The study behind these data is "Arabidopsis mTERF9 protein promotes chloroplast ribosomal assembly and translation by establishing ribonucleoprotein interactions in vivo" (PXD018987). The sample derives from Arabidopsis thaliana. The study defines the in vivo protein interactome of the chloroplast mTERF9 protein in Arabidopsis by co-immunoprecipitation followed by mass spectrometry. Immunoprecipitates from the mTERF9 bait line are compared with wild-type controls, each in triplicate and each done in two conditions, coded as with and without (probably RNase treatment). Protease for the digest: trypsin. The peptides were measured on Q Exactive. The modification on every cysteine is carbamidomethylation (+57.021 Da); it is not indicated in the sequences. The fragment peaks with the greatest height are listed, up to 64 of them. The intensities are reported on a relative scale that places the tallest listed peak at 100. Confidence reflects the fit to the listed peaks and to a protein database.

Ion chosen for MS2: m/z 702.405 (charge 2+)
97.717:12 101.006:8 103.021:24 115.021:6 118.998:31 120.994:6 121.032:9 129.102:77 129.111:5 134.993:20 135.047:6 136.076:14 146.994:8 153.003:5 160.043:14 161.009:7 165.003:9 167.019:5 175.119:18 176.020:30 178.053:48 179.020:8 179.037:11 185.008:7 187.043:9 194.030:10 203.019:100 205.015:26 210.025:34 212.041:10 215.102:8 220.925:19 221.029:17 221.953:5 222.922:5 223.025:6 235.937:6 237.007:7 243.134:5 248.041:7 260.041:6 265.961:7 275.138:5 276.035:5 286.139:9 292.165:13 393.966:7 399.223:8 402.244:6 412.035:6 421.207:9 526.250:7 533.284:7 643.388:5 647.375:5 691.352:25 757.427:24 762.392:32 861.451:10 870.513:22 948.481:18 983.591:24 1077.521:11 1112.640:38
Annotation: {"Y immonium": 136.076, "y1": 175.119, "b2-NH3": 275.138, "b2": 292.165, "y3": 402.244, "b3": 421.207, "y5": 643.388, "b5": 647.375, "y6": 757.427, "y7": 870.513, "y8": 983.591, "y9": 1112.640}
Candidates, best first:
1) YKELINQLNIR [99%]
Modified residues: none; Formula: C63H106N18O18; Matched intensity: 19%; Cleavages seen: 7 of 10; Source protein: Small ribosomal subunit protein uS15c (rps15, P56805); Location: 73-83; Organism: Arabidopsis thaliana; Stretches of unproven order: Y1-K2, Q7-L8, N9-I10